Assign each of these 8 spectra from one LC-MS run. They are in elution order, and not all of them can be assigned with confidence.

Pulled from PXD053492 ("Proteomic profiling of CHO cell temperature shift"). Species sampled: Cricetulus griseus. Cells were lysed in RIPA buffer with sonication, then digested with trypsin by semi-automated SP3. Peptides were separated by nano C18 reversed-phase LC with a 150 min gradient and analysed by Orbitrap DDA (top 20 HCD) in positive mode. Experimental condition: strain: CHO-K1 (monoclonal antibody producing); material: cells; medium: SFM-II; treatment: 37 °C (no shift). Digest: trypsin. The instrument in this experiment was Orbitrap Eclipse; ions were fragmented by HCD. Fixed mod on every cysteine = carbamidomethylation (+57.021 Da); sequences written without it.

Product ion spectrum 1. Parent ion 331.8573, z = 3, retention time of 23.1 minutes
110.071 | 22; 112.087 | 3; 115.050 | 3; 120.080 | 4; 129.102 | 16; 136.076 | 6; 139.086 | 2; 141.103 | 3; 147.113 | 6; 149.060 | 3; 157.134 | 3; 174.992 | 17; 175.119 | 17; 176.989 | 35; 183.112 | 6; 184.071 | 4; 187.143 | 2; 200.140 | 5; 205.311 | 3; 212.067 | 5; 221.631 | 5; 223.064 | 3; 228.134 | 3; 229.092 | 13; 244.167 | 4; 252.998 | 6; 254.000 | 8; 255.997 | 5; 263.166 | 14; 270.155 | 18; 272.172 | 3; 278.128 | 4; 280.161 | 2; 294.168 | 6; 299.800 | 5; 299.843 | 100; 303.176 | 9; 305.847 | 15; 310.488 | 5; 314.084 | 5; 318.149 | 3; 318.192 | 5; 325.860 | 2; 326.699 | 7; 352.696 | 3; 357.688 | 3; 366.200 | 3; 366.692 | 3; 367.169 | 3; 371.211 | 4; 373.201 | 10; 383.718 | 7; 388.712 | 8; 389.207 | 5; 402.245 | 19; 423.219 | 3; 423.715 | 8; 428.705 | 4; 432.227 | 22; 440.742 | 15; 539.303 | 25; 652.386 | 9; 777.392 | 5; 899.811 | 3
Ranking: {"LNNLHVQR": "99%"}
Monoisotopic mass: 992.5516 Da
Fragment ions:
110.071 | 22 = immonium H; 112.087 | 3 = immonium R-NH3; 115.050 | 3 = none; 120.080 | 4 = none; 129.102 | 16 = none; 136.076 | 6 = none; 139.086 | 2 = none; 141.103 | 3 = none; 147.113 | 6 = none; 149.060 | 3 = none; 157.134 | 3 = none; 174.992 | 17 = none; 175.119 | 17 = y1; 176.989 | 35 = none; 183.112 | 6 = none; 184.071 | 4 = none; 187.143 | 2 = none; 200.140 | 5 = a2; 205.311 | 3 = none; 212.067 | 5 = none; 221.631 | 5 = none; 223.064 | 3 = none; 228.134 | 3 = b2; 229.092 | 13 = none; 244.167 | 4 = none; 252.998 | 6 = none; 254.000 | 8 = none; 255.997 | 5 = none; 263.166 | 14 = none; 270.155 | 18 = y4++; 272.172 | 3 = none; 278.128 | 4 = none; 280.161 | 2 = none; 294.168 | 6 = none; 299.800 | 5 = none; 299.843 | 100 = none; 303.176 | 9 = y2; 305.847 | 15 = none; 310.488 | 5 = none; 314.084 | 5 = none; 318.149 | 3 = none; 318.192 | 5 = none; 325.860 | 2 = none; 326.699 | 7 = y5++; 352.696 | 3 = none; 357.688 | 3 = none; 366.200 | 3 = none; 366.692 | 3 = none; 367.169 | 3 = none; 371.211 | 4 = none; 373.201 | 10 = none; 383.718 | 7 = y6++; 388.712 | 8 = none; 389.207 | 5 = none; 402.245 | 19 = y3; 423.219 | 3 = none; 423.715 | 8 = none; 428.705 | 4 = none; 432.227 | 22 = y7-NH3++; 440.742 | 15 = y7++; 539.303 | 25 = y4; 652.386 | 9 = y5; 777.392 | 5 = none; 899.811 | 3 = none

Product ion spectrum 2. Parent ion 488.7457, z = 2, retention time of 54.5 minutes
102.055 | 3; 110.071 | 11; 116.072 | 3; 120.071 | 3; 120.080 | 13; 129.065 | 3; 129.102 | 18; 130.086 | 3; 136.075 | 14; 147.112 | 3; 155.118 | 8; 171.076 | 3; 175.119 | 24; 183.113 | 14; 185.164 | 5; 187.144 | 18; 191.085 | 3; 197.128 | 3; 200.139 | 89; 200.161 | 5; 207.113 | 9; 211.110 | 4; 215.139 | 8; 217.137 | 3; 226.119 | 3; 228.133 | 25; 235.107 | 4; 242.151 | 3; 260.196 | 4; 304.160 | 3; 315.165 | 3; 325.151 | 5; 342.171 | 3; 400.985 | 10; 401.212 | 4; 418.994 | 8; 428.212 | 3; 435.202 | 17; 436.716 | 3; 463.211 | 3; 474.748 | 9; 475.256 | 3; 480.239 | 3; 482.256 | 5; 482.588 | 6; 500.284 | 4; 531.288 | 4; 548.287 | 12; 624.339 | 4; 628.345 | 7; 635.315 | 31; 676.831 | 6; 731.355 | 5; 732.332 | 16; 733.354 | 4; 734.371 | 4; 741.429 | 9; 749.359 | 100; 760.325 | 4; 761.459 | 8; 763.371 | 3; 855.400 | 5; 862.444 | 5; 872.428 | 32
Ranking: {"NLNSLMER": "99%"}
Monoisotopic mass: 975.4808 Da
Fragment ions:
102.055 | 3 = immonium E; 110.071 | 11 = none; 116.072 | 3 = none; 120.071 | 3 = none; 120.080 | 13 = none; 129.065 | 3 = none; 129.102 | 18 = none; 130.086 | 3 = none; 136.075 | 14 = none; 147.112 | 3 = none; 155.118 | 8 = none; 171.076 | 3 = none; 175.119 | 24 = y1; 183.113 | 14 = none; 185.164 | 5 = none; 187.144 | 18 = none; 191.085 | 3 = none; 197.128 | 3 = none; 200.139 | 89 = a2; 200.161 | 5 = none; 207.113 | 9 = none; 211.110 | 4 = b2-NH3; 215.139 | 8 = none; 217.137 | 3 = none; 226.119 | 3 = none; 228.133 | 25 = b2; 235.107 | 4 = none; 242.151 | 3 = none; 260.196 | 4 = none; 304.160 | 3 = y2; 315.165 | 3 = internal LNS; 325.151 | 5 = b3-NH3; 342.171 | 3 = b3; 400.985 | 10 = none; 401.212 | 4 = none; 418.994 | 8 = none; 428.212 | 3 = none; 435.202 | 17 = y3; 436.716 | 3 = none; 463.211 | 3 = none; 474.748 | 9 = none; 475.256 | 3 = none; 480.239 | 3 = p-NH3++; 482.256 | 5 = none; 482.588 | 6 = none; 500.284 | 4 = none; 531.288 | 4 = none; 548.287 | 12 = y4; 624.339 | 4 = none; 628.345 | 7 = none; 635.315 | 31 = y5; 676.831 | 6 = none; 731.355 | 5 = y6-H2O; 732.332 | 16 = y6-NH3; 733.354 | 4 = none; 734.371 | 4 = none; 741.429 | 9 = none; 749.359 | 100 = y6; 760.325 | 4 = none; 761.459 | 8 = none; 763.371 | 3 = none; 855.400 | 5 = none; 862.444 | 5 = y7; 872.428 | 32 = none

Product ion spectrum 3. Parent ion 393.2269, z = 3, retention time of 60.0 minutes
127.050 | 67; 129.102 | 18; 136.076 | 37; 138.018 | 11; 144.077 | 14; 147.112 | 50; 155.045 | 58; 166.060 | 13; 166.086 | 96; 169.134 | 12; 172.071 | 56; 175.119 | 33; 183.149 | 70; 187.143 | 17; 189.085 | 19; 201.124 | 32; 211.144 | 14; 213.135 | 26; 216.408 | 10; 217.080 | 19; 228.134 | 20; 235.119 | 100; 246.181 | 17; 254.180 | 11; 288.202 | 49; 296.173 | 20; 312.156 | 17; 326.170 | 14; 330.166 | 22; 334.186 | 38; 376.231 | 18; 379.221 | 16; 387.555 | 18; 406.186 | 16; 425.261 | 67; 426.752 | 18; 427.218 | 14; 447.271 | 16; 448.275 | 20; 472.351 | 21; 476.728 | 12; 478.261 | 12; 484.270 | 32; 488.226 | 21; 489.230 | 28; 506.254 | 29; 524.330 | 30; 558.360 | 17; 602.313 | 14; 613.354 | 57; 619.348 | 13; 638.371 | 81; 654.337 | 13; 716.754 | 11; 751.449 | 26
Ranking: {"(-17.03)-QTSQLIVHLR": "60%", "LSKQTLMEVK with an M+1 precursor": "5%", "something else": "35%"}
Fragment ions, taking the likeliest candidate:
127.050 | 67 = none; 129.102 | 18 = none; 136.076 | 37 = none; 138.018 | 11 = none; 144.077 | 14 = none; 147.112 | 50 = none; 155.045 | 58 = none; 166.060 | 13 = none; 166.086 | 96 = none; 169.134 | 12 = none; 172.071 | 56 = none; 175.119 | 33 = y1; 183.149 | 70 = none; 187.143 | 17 = none; 189.085 | 19 = none; 201.124 | 32 = none; 211.144 | 14 = none; 213.135 | 26 = y3++; 216.408 | 10 = none; 217.080 | 19 = none; 228.134 | 20 = none; 235.119 | 100 = none; 246.181 | 17 = none; 254.180 | 11 = none; 288.202 | 49 = y2; 296.173 | 20 = none; 312.156 | 17 = none; 326.170 | 14 = none; 330.166 | 22 = none; 334.186 | 38 = none; 376.231 | 18 = none; 379.221 | 16 = none; 387.555 | 18 = p-NH3+++; 406.186 | 16 = none; 425.261 | 67 = y3; 426.752 | 18 = none; 427.218 | 14 = none; 447.271 | 16 = none; 448.275 | 20 = none; 472.351 | 21 = none; 476.728 | 12 = none; 478.261 | 12 = none; 484.270 | 32 = none; 488.226 | 21 = none; 489.230 | 28 = none; 506.254 | 29 = none; 524.330 | 30 = y4; 558.360 | 17 = none; 602.313 | 14 = none; 613.354 | 57 = none; 619.348 | 13 = none; 638.371 | 81 = none; 654.337 | 13 = b6; 716.754 | 11 = none; 751.449 | 26 = none

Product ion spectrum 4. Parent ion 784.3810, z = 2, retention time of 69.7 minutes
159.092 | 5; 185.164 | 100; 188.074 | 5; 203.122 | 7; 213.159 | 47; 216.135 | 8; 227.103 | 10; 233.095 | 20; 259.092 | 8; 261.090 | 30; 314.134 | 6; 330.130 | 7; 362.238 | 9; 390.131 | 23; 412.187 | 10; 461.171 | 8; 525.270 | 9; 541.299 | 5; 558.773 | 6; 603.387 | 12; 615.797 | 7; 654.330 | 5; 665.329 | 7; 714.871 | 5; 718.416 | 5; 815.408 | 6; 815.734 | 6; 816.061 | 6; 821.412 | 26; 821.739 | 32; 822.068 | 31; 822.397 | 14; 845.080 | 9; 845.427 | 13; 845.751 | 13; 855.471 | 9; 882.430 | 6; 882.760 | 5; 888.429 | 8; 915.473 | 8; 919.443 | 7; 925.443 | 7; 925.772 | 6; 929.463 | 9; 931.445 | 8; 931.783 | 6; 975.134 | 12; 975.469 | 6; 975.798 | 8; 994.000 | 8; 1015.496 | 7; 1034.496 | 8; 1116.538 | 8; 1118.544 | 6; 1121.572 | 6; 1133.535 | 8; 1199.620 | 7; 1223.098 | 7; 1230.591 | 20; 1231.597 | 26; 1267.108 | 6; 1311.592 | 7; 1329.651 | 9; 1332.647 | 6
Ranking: {"SFTTRSTFSTNYR": "90%"}
Monoisotopic mass: 1566.7427 Da
Fragment ions:
159.092 | 5 = none; 185.164 | 100 = none; 188.074 | 5 = none; 203.122 | 7 = none; 213.159 | 47 = none; 216.135 | 8 = none; 227.103 | 10 = none; 233.095 | 20 = none; 259.092 | 8 = none; 261.090 | 30 = none; 314.134 | 6 = none; 330.130 | 7 = none; 362.238 | 9 = none; 390.131 | 23 = none; 412.187 | 10 = none; 461.171 | 8 = none; 525.270 | 9 = none; 541.299 | 5 = none; 558.773 | 6 = b10++; 603.387 | 12 = none; 615.797 | 7 = b11++; 654.330 | 5 = none; 665.329 | 7 = none; 714.871 | 5 = none; 718.416 | 5 = none; 815.408 | 6 = none; 815.734 | 6 = none; 816.061 | 6 = none; 821.412 | 26 = none; 821.739 | 32 = none; 822.068 | 31 = none; 822.397 | 14 = none; 845.080 | 9 = none; 845.427 | 13 = none; 845.751 | 13 = none; 855.471 | 9 = none; 882.430 | 6 = none; 882.760 | 5 = none; 888.429 | 8 = y7; 915.473 | 8 = none; 919.443 | 7 = none; 925.443 | 7 = none; 925.772 | 6 = none; 929.463 | 9 = none; 931.445 | 8 = none; 931.783 | 6 = none; 975.134 | 12 = none; 975.469 | 6 = y8; 975.798 | 8 = none; 994.000 | 8 = none; 1015.496 | 7 = b9; 1034.496 | 8 = none; 1116.538 | 8 = b10; 1118.544 | 6 = none; 1121.572 | 6 = none; 1133.535 | 8 = none; 1199.620 | 7 = none; 1223.098 | 7 = none; 1230.591 | 20 = b11; 1231.597 | 26 = b11 iso1; 1267.108 | 6 = none; 1311.592 | 7 = none; 1329.651 | 9 = none; 1332.647 | 6 = none

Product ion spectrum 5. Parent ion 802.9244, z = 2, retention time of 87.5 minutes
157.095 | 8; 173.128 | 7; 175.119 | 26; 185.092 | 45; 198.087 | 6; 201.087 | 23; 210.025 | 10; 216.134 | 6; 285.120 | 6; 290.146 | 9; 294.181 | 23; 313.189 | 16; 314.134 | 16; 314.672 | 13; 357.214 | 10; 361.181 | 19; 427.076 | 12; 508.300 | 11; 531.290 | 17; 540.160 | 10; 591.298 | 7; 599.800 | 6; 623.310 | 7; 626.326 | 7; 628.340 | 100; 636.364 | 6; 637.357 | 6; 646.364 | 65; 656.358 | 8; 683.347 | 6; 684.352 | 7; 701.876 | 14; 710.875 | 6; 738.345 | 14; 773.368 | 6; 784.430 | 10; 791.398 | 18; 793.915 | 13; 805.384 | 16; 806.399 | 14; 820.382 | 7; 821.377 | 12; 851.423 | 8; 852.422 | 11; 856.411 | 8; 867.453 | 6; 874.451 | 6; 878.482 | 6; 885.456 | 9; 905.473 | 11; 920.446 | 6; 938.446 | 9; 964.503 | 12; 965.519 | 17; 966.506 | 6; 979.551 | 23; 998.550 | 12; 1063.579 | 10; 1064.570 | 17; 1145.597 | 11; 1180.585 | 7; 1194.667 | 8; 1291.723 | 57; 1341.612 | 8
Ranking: {"(+42.01)-AAEPSKTEIQTLFK": "99%"}
Monoisotopic mass: 1603.8457 Da
Fragment ions:
157.095 | 8 = a2; 173.128 | 7 = none; 175.119 | 26 = none; 185.092 | 45 = b2; 198.087 | 6 = none; 201.087 | 23 = none; 210.025 | 10 = none; 216.134 | 6 = none; 285.120 | 6 = none; 290.146 | 9 = none; 294.181 | 23 = y2; 313.189 | 16 = internal PSK; 314.134 | 16 = b3; 314.672 | 13 = none; 357.214 | 10 = none; 361.181 | 19 = none; 427.076 | 12 = none; 508.300 | 11 = none; 531.290 | 17 = none; 540.160 | 10 = none; 591.298 | 7 = none; 599.800 | 6 = b11++; 623.310 | 7 = none; 626.326 | 7 = none; 628.340 | 100 = none; 636.364 | 6 = y5; 637.357 | 6 = y11-H2O++; 646.364 | 65 = y11++; 656.358 | 8 = internal PSKTEI; 683.347 | 6 = none; 684.352 | 7 = none; 701.876 | 14 = y12-H2O++; 710.875 | 6 = y12++; 738.345 | 14 = none; 773.368 | 6 = none; 784.430 | 10 = none; 791.398 | 18 = none; 793.915 | 13 = p-H2O++; 805.384 | 16 = none; 806.399 | 14 = none; 820.382 | 7 = none; 821.377 | 12 = none; 851.423 | 8 = none; 852.422 | 11 = none; 856.411 | 8 = b8; 867.453 | 6 = none; 874.451 | 6 = none; 878.482 | 6 = y7; 885.456 | 9 = none; 905.473 | 11 = none; 920.446 | 6 = none; 938.446 | 9 = none; 964.503 | 12 = none; 965.519 | 17 = none; 966.506 | 6 = none; 979.551 | 23 = y8; 998.550 | 12 = none; 1063.579 | 10 = none; 1064.570 | 17 = none; 1145.597 | 11 = none; 1180.585 | 7 = b11-H2O; 1194.667 | 8 = y10; 1291.723 | 57 = y11; 1341.612 | 8 = none

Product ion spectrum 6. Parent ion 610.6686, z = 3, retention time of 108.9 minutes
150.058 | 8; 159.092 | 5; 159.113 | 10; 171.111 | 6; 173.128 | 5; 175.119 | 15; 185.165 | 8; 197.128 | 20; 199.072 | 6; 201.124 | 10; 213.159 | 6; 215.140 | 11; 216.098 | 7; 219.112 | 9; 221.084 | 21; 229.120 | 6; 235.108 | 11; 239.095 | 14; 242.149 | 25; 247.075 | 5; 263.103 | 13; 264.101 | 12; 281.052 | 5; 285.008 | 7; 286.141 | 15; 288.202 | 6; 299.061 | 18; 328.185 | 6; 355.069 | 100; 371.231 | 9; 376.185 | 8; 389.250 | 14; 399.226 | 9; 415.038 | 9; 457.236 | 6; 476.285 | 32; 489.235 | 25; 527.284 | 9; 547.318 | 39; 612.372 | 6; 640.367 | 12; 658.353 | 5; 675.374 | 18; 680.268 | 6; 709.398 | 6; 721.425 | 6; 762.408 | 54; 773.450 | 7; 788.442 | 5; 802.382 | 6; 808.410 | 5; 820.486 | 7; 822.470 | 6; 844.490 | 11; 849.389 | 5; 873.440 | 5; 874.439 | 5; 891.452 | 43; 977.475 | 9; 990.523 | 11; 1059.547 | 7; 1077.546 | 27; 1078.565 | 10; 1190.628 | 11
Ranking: {"AAVLDGILSVESQASTIR": "99%"}
Monoisotopic mass: 1828.9894 Da
Fragment ions:
150.058 | 8 = none; 159.092 | 5 = none; 159.113 | 10 = none; 171.111 | 6 = internal AV; 173.128 | 5 = internal LS-CO; 175.119 | 15 = y1; 185.165 | 8 = internal VL-CO; 197.128 | 20 = internal TI-H2O; 199.072 | 6 = none; 201.124 | 10 = internal LS; 213.159 | 6 = internal VL; 215.140 | 11 = internal TI; 216.098 | 7 = internal SQ; 219.112 | 9 = none; 221.084 | 21 = none; 229.120 | 6 = internal LD; 235.108 | 11 = none; 239.095 | 14 = none; 242.149 | 25 = b3; 247.075 | 5 = none; 263.103 | 13 = none; 264.101 | 12 = none; 281.052 | 5 = none; 285.008 | 7 = none; 286.141 | 15 = internal LDG; 288.202 | 6 = y2; 299.061 | 18 = none; 328.185 | 6 = internal VLD; 355.069 | 100 = none; 371.231 | 9 = internal GILS; 376.185 | 8 = none; 389.250 | 14 = y3; 399.226 | 9 = internal AVLD; 415.038 | 9 = none; 457.236 | 6 = none; 476.285 | 32 = y4; 489.235 | 25 = none; 527.284 | 9 = b6; 547.318 | 39 = y5; 612.372 | 6 = a7; 640.367 | 12 = b7; 658.353 | 5 = y6-NH3; 675.374 | 18 = y6; 680.268 | 6 = none; 709.398 | 6 = none; 721.425 | 6 = none; 762.408 | 54 = y7; 773.450 | 7 = none; 788.442 | 5 = none; 802.382 | 6 = none; 808.410 | 5 = none; 820.486 | 7 = none; 822.470 | 6 = b9-H2O; 844.490 | 11 = none; 849.389 | 5 = none; 873.440 | 5 = y8-H2O; 874.439 | 5 = y8-NH3; 891.452 | 43 = y8; 977.475 | 9 = none; 990.523 | 11 = y9; 1059.547 | 7 = y10-H2O; 1077.546 | 27 = y10; 1078.565 | 10 = none; 1190.628 | 11 = y11

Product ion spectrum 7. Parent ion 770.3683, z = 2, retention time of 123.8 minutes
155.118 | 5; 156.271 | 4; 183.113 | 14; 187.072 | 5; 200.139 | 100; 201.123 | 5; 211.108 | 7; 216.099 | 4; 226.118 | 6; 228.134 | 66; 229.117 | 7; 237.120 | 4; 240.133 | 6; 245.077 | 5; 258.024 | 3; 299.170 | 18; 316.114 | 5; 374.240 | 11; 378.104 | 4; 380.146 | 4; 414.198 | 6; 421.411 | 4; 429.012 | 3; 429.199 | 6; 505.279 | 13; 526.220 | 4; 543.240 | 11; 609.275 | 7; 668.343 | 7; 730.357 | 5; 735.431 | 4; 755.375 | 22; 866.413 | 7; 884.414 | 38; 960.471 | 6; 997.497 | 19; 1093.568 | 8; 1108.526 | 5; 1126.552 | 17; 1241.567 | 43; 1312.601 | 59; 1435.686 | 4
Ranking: {"NLADEIESYMNLK": "99%"}
Monoisotopic mass: 1538.7287 Da
Fragment ions:
155.118 | 5 = none; 156.271 | 4 = none; 183.113 | 14 = none; 187.072 | 5 = internal AD; 200.139 | 100 = a2; 201.123 | 5 = none; 211.108 | 7 = b2-NH3; 216.099 | 4 = none; 226.118 | 6 = none; 228.134 | 66 = b2; 229.117 | 7 = none; 237.120 | 4 = none; 240.133 | 6 = none; 245.077 | 5 = internal DE; 258.024 | 3 = none; 299.170 | 18 = b3; 316.114 | 5 = internal ADE; 374.240 | 11 = y3; 378.104 | 4 = none; 380.146 | 4 = internal ESY; 414.198 | 6 = b4; 421.411 | 4 = none; 429.012 | 3 = none; 429.199 | 6 = internal LADE; 505.279 | 13 = y4; 526.220 | 4 = b5-NH3; 543.240 | 11 = b5; 609.275 | 7 = none; 668.343 | 7 = y5; 730.357 | 5 = none; 735.431 | 4 = none; 755.375 | 22 = y6; 866.413 | 7 = y7-H2O; 884.414 | 38 = y7; 960.471 | 6 = none; 997.497 | 19 = y8; 1093.568 | 8 = none; 1108.526 | 5 = y9-H2O; 1126.552 | 17 = y9; 1241.567 | 43 = y10; 1312.601 | 59 = y11; 1435.686 | 4 = none

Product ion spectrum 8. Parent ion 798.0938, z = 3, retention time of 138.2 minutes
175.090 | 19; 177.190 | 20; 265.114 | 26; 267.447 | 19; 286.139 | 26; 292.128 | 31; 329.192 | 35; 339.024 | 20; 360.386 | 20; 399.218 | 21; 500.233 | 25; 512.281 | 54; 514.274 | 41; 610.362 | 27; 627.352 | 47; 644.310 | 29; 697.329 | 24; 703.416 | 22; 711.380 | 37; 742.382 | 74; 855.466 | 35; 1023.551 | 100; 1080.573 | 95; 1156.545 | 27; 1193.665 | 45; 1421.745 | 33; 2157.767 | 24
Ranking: {"AMNLDVLLTPMLGPALDLNAPGR": "90%"}
Monoisotopic mass: 2391.2654 Da
Fragment ions:
175.090 | 19 = a2; 177.190 | 20 = none; 265.114 | 26 = none; 267.447 | 19 = none; 286.139 | 26 = none; 292.128 | 31 = none; 329.192 | 35 = y3; 339.024 | 20 = none; 360.386 | 20 = none; 399.218 | 21 = none; 500.233 | 25 = none; 512.281 | 54 = y10++; 514.274 | 41 = y5; 610.362 | 27 = none; 627.352 | 47 = y6; 644.310 | 29 = b6; 697.329 | 24 = none; 703.416 | 22 = none; 711.380 | 37 = y14++; 742.382 | 74 = y7; 855.466 | 35 = y8; 1023.551 | 100 = y10; 1080.573 | 95 = y11; 1156.545 | 27 = none; 1193.665 | 45 = y12; 1421.745 | 33 = y14; 2157.767 | 24 = none